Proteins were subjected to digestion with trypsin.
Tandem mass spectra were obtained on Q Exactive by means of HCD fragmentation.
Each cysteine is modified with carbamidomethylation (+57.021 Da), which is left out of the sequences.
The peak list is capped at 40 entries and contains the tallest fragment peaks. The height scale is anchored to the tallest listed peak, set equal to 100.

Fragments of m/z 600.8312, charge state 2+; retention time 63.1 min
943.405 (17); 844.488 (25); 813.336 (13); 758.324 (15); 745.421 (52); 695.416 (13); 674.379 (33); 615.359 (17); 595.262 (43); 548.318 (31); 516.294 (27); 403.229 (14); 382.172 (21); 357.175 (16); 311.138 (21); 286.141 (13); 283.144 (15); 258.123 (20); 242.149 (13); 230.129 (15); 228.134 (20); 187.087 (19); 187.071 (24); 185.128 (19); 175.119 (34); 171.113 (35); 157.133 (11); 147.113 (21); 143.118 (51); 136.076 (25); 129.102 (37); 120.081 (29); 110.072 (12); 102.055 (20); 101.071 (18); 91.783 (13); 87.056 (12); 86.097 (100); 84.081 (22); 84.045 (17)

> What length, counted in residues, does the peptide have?
The peptide has 13 residues.

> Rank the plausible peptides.
- GLGEVAGTIAGQK	very high

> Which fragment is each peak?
{"E-H2O immonium": 84.045, "K-NH3 immonium": 84.081, "L/I immonium": 86.097, "Q immonium": 101.071, "E immonium": 102.055, "y(1)-H2O": 129.102, "a(2)": 143.118, "y(1)": 147.113, "b(2)": 171.113, "b(3)": 228.134, "internal IAG": 242.149, "internal GEV": 286.141, "b(4)": 357.175, "y(4)": 403.229, "y(7)": 674.379, "y(8)": 745.421, "y(9)": 844.488}

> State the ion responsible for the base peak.
The peak at m/z 86.097 is L/I immonium: the immonium ion of leucine or isoleucine.

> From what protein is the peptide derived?
N(6)-adenosine-methyltransferase catalytic subunit METTL3 (Mettl3, Q8C3P7), residues 165 to 177.

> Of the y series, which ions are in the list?
y1, y4, y7, y8 and y9.